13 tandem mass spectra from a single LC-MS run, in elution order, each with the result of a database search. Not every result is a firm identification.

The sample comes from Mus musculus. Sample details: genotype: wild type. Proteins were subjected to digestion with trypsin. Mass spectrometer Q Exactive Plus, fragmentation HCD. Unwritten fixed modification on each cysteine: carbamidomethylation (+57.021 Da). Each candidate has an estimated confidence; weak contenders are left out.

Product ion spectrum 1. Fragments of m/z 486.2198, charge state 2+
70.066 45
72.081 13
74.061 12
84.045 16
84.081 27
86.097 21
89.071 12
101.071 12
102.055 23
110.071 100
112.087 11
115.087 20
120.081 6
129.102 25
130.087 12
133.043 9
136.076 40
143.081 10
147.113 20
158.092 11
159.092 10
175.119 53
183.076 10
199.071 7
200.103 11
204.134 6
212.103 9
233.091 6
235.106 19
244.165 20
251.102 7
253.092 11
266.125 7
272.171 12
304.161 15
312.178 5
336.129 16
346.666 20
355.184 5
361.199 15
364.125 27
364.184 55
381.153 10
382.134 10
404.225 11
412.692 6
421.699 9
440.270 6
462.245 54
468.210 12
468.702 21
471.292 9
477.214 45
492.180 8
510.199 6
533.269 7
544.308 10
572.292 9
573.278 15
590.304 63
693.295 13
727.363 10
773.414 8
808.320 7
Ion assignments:
175.119 → y1
361.199 → y2
462.245 → y3
590.304 → y4
727.363 → y5
364.184 → y5++
421.699 → y6++
382.134 → b3
510.199 → b4
158.092 → y1-NH3
572.292 → y4-H2O
573.278 → y4-NH3
355.184 → y5-H2O++
412.692 → y6-H2O++
364.125 → b3-H2O
492.180 → b4-H2O
102.055 → a1
477.214 → prec-H2O++
253.092 → internal-DH
266.125 → internal-HQ
381.153 → internal-DHQ
74.061 → T immonium
84.045 → E-H2O immonium
101.071 → Q immonium
110.071 → H immonium
112.087 → R-NH3 immonium
159.092 → W immonium
Match: EDHQTWR (99%)

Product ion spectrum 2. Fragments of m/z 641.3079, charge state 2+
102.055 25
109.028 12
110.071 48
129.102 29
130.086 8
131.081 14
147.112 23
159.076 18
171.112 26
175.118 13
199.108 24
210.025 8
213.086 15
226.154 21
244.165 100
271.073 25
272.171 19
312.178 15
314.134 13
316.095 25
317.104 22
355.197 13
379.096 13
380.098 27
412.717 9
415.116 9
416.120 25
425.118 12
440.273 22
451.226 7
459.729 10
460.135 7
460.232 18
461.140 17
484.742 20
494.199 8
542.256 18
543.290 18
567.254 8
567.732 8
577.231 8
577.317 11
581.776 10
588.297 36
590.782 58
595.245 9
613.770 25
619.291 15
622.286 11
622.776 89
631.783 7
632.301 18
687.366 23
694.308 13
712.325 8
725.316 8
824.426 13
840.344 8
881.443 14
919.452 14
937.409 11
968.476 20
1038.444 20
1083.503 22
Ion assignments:
147.112 → y1
244.165 → y2
588.297 → y5
687.366 → y6
824.426 → y7
412.717 → y7++
881.443 → y8
968.476 → y9
484.742 → y9++
1083.503 → y10
542.256 → y10++
590.782 → y11++
199.108 → b2
314.134 → b3
595.245 → b6
694.308 → b7
1038.444 → b10
129.102 → y1-H2O
130.086 → y1-NH3
226.154 → y2-H2O
355.197 → y3-H2O
581.776 → y11-H2O++
577.231 → b6-H2O
171.112 → a2
567.254 → a6
632.301 → prec-H2O++
213.086 → internal-PD
494.199 → internal-PDSGH
102.055 → E immonium
110.071 → H immonium
Match: TPDSGHVSQEPK (99%)

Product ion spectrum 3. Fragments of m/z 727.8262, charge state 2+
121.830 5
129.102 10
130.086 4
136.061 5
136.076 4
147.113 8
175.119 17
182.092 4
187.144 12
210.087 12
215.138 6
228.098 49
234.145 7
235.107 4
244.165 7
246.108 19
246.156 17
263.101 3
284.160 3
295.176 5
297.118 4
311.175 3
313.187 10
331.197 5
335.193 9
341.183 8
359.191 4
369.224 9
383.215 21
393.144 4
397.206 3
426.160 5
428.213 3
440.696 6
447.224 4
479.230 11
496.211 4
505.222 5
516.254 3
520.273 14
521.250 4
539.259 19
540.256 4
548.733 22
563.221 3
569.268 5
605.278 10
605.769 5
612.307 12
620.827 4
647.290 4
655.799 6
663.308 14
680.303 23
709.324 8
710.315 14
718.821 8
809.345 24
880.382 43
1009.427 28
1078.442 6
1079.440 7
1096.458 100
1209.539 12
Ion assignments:
175.119 → y1
246.156 → y2
383.215 → y3
520.273 → y4
680.303 → y5
809.345 → y6
880.382 → y7
440.696 → y7++
1009.427 → y8
505.222 → y8++
1096.458 → y9
548.733 → y9++
1209.539 → y10
605.278 → y10++
655.799 → y11++
246.108 → b3
359.191 → b4
496.211 → y8-H2O++
1078.442 → y9-H2O
1079.440 → y9-NH3
647.290 → y11-NH3++
228.098 → b3-H2O
341.183 → b4-H2O
428.213 → b5-H2O
331.197 → a4
718.821 → prec-H2O++
187.144 → internal-TI-CO
215.138 → internal-TI
Match: GSTISEAECHHAR (99%)

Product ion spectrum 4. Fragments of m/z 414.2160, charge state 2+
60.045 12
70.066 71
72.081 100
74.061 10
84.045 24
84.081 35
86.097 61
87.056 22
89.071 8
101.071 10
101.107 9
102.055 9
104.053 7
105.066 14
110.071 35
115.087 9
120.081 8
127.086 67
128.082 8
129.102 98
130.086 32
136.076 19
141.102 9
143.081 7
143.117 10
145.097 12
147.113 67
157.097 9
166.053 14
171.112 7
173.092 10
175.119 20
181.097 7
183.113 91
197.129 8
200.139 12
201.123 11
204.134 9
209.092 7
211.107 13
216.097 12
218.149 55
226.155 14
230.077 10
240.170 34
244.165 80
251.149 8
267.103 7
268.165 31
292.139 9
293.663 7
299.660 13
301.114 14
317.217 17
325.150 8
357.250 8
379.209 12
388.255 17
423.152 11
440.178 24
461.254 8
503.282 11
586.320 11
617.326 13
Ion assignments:
147.113 → y1
218.149 → y2
317.217 → y3
388.255 → y4
503.282 → y5
617.326 → y6
211.107 → b2
325.150 → b3
440.178 → b4
129.102 → y1-H2O
130.086 → y1-NH3
200.139 → y2-H2O
201.123 → y2-NH3
423.152 → b4-NH3
84.045 → a1
183.113 → a2
301.114 → internal-NDA
72.081 → V immonium
84.081 → K-NH3 immonium
87.056 → N immonium
101.071 → Q immonium
101.107 → K immonium
Match: (pyro)-QVNDAVAK (99%)

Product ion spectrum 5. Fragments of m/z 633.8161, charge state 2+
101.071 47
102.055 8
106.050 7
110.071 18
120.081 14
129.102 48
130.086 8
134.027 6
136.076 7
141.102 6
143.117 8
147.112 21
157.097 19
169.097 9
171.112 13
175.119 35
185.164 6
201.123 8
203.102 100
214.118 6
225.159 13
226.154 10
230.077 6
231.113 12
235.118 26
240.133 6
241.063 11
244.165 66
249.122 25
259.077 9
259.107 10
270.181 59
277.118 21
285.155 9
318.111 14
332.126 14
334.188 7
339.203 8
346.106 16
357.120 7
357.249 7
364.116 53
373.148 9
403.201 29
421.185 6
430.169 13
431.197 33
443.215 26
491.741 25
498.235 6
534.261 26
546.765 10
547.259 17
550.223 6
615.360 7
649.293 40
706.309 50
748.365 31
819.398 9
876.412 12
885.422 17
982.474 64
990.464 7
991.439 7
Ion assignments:
175.119 → y1
421.185 → y3
550.223 → y4
649.293 → y5
748.365 → y6
885.422 → y7
443.215 → y7++
982.474 → y8
491.741 → y8++
157.097 → b2
285.155 → b3
546.765 → b10++
547.259 → y9-NH3++
129.102 → a2
334.188 → internal-PHV
101.071 → Q immonium
102.055 → E immonium
110.071 → H immonium
Match: GVQPHVVEMDR (99%)

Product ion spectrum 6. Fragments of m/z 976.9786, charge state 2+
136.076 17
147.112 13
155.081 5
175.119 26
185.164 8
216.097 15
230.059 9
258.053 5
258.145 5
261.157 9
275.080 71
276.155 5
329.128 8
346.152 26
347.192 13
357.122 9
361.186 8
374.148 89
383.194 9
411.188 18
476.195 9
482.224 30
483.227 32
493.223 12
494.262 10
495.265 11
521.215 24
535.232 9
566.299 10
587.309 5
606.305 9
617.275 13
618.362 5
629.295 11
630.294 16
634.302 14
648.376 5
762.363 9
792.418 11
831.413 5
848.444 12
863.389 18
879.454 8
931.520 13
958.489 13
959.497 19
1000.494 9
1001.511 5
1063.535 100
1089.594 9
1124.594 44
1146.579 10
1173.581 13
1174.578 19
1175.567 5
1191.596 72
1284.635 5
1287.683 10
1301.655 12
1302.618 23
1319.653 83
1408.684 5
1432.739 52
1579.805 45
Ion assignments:
175.119 → y1
792.418 → y8
879.454 → y9
1063.535 → y11
1191.596 → y12
1319.653 → y13
1432.739 → y14
1579.805 → y15
275.080 → b2
374.148 → b3
521.215 → b4
634.302 → b5
762.363 → b6
958.489 → y10-H2O
1173.581 → y12-H2O
1174.578 → y12-NH3
1302.618 → y13-NH3
258.053 → b2-NH3
357.122 → b3-NH3
617.275 → b5-NH3
346.152 → a3
493.223 → a4
606.305 → a5
216.097 → internal-QS
261.157 → internal-FL
361.186 → internal-NVF
Match: CNVFLQQSPSGSSATTLR (99%)

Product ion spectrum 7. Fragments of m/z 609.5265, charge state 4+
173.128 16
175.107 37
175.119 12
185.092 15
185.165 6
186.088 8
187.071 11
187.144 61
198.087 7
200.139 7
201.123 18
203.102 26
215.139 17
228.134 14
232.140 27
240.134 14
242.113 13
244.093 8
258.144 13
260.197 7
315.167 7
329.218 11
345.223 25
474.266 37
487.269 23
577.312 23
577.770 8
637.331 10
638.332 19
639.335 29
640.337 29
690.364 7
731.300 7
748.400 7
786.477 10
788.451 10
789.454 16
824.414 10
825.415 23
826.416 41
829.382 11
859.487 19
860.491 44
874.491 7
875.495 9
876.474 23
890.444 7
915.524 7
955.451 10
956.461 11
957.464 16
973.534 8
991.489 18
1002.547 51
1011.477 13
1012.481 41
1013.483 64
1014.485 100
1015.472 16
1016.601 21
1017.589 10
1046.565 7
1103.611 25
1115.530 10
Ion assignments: nothing assigned
Match: not identified

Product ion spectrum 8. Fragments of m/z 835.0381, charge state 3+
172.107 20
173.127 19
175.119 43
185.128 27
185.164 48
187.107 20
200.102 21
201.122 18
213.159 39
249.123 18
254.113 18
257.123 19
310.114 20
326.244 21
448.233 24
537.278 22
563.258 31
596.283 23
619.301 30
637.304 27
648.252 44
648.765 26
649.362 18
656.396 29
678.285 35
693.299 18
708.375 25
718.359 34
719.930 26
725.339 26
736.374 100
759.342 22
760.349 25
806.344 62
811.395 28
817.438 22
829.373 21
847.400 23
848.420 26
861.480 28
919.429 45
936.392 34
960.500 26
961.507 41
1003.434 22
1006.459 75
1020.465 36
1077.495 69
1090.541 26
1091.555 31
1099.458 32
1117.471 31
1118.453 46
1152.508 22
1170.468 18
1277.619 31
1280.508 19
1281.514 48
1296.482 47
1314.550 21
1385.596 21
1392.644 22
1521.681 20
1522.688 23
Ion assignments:
175.119 → y1
448.233 → y3
563.258 → y4
678.285 → y5
806.344 → y6
919.429 → y7
1006.459 → y8
1077.495 → y9
1392.644 → y12
1521.681 → y13
1152.508 → y21++
200.102 → b2
254.113 → b3-NH3
648.252 → b13-H2O++
172.107 → a2
1522.688 → y13 M+1
Match: QAAADSATEHESDIASLQDDLCR (99%)

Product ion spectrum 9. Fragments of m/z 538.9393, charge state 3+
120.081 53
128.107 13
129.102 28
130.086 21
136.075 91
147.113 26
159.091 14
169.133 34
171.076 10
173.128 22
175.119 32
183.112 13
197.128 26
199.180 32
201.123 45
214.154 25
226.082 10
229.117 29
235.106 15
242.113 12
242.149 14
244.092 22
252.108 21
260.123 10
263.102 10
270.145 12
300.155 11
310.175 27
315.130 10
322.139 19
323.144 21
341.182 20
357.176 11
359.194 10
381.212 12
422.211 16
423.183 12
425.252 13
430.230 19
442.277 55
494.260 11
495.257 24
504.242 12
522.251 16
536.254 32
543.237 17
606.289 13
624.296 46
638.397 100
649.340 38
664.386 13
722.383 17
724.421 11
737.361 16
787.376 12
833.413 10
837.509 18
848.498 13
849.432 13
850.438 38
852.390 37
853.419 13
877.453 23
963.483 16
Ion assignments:
147.113 → y1
310.175 → y2
381.212 → y3
495.257 → y4
624.296 → y5
201.123 → b2
359.194 → b4
522.251 → b5
129.102 → y1-H2O
130.086 → y1-NH3
606.289 → y5-H2O
183.112 → b2-H2O
270.145 → b3-H2O
341.182 → b4-H2O
504.242 → b5-H2O
173.128 → a2
494.260 → a5
242.113 → internal-TSA-H2O
260.123 → internal-TSA
315.130 → internal-ENA
322.139 → internal-SAY
357.176 → internal-LQD
136.075 → Y immonium
Match: VTSAYLQDIENAYK (99%)

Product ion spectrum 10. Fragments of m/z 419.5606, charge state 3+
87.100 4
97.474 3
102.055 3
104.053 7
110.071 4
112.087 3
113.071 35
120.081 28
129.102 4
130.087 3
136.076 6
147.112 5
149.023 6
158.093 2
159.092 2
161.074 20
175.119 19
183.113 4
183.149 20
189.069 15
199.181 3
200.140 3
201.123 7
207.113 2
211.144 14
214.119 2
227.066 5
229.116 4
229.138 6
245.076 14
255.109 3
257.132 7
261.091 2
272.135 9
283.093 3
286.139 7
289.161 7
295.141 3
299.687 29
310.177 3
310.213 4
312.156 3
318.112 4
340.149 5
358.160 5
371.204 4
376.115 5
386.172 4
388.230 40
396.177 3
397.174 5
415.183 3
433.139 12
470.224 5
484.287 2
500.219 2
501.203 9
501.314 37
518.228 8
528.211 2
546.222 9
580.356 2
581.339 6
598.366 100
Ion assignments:
175.119 → y1
289.161 → y2
388.230 → y3
501.314 → y4
598.366 → y5
299.687 → y5++
189.069 → b2
318.112 → b3
433.139 → b4
546.222 → b5
158.093 → y1-NH3
272.135 → y2-NH3
371.204 → y3-NH3
484.287 → y4-NH3
581.339 → y5-NH3
528.211 → b5-H2O
161.074 → a2
518.228 → a5
183.149 → internal-IP-CO
201.123 → internal-DL-CO
211.144 → internal-IP
214.119 → internal-VN
227.066 → internal-ED-H2O
229.116 → internal-DL
245.076 → internal-ED
261.091 → internal-ME
310.213 → internal-PLV
340.149 → internal-EDL-H2O
358.160 → internal-EDL
376.115 → internal-MED
102.055 → E immonium
104.053 → M immonium
112.087 → R-NH3 immonium
Match: GMEDLIPLVNR (99%)

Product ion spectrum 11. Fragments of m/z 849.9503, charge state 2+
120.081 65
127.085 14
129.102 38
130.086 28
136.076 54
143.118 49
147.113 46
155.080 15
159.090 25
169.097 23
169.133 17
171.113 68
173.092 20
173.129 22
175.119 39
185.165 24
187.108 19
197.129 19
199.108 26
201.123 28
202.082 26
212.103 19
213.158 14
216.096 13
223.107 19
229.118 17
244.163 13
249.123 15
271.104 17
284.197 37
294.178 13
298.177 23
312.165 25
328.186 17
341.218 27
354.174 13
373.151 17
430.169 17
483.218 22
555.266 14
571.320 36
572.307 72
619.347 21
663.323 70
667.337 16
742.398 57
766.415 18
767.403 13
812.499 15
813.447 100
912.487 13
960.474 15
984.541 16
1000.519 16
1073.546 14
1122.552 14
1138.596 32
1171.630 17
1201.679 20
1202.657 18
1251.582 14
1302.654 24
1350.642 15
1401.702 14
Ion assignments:
147.113 → y1
244.163 → y2
341.218 → y3
1171.630 → y11
1302.654 → y12
1401.702 → y13
199.108 → b2
298.177 → b3
129.102 → y1-H2O
130.086 → y1-NH3
742.398 → y14-NH3++
171.113 → a2
Match: TPVVMVDEILSSSPPK (90%)

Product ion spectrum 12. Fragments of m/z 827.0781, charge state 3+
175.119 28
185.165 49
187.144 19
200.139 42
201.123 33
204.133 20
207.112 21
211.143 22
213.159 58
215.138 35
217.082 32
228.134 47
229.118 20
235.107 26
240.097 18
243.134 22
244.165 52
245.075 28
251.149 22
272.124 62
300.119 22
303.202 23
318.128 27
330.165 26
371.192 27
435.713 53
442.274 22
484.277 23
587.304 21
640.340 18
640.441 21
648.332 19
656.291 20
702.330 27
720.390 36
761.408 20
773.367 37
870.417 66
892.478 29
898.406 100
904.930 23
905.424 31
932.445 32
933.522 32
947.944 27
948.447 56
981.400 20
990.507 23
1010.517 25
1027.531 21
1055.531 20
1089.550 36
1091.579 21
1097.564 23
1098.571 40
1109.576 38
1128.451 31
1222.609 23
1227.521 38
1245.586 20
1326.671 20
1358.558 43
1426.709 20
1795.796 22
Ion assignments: nothing assigned
Match: unknown

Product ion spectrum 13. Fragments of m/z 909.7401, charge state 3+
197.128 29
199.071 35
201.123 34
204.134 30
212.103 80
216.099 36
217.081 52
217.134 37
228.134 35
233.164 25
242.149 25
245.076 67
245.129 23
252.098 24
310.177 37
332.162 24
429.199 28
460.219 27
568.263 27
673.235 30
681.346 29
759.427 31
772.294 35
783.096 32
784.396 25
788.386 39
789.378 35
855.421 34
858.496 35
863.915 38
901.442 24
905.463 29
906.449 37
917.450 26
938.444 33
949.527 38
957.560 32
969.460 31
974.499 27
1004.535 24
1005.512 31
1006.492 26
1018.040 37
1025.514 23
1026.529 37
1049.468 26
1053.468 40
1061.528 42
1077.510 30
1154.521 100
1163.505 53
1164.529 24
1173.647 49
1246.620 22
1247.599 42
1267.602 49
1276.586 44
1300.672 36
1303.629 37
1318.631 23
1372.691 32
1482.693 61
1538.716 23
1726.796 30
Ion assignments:
310.177 → y2
568.263 → y4
681.346 → y5
938.444 → y7
1053.468 → y8
1154.521 → y9
1267.602 → y10
1482.693 → y12
1726.796 → y14
863.915 → y14++
969.460 → y16++
245.076 → b2
673.235 → b6-H2O
772.294 → b7-H2O
217.081 → a2
332.162 → internal-PFS
460.219 → internal-PFSQ
Match: DESEETVPNPFSQLTDQELEEYK (99%)